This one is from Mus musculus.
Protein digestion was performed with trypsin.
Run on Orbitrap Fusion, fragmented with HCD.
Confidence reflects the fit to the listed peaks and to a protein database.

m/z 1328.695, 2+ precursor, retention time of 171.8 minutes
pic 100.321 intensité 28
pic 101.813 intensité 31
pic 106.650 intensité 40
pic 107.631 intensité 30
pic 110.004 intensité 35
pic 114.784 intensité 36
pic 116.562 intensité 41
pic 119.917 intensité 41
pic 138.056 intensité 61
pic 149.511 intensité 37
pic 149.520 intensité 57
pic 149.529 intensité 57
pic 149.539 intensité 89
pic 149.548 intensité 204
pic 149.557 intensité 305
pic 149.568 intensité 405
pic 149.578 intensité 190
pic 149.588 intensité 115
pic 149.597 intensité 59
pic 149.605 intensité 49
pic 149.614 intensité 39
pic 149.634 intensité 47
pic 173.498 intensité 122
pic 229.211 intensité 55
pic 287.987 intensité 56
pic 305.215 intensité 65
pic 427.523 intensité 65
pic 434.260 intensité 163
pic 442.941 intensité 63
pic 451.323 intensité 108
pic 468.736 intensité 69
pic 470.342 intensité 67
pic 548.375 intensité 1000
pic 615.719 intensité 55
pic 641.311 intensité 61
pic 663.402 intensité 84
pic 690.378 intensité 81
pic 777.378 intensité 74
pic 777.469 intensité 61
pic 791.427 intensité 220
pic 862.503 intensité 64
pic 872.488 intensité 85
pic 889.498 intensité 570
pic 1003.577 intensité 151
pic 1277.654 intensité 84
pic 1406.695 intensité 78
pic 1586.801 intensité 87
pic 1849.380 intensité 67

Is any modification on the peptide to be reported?
Yes, it carries a TMTpro tag on the N-terminus, carbamidomethylation on C8 and a TMTpro tag on K19.

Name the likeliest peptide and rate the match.
[+304.2071]-EQGATVLC[+57.0215]GGEVYVPEDPK[+304.2071]
How sure: 0.99
Close rivals: -

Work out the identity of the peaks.
451.323 [y1+]; 548.375 [y2+]; 663.402 [y3+]; 889.498 [y5+]; 434.260 [b1+]; 690.378 [b4+]; 791.427 [b5+]; 1003.577 [b7+]; 1277.654 [b10+]; 1406.695 [b11+]; 872.488 [b6-H2O+]; 305.215 [cleaved tag]

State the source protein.
4-trimethylaminobutyraldehyde dehydrogenase (Aldh9a1, Q9JLJ2), residues 348 to 366.

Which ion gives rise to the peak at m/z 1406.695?
The ion at m/z 1406.695 is b11+, corresponding to the first 11 residues (EQGATVLCGGE), charge 1+.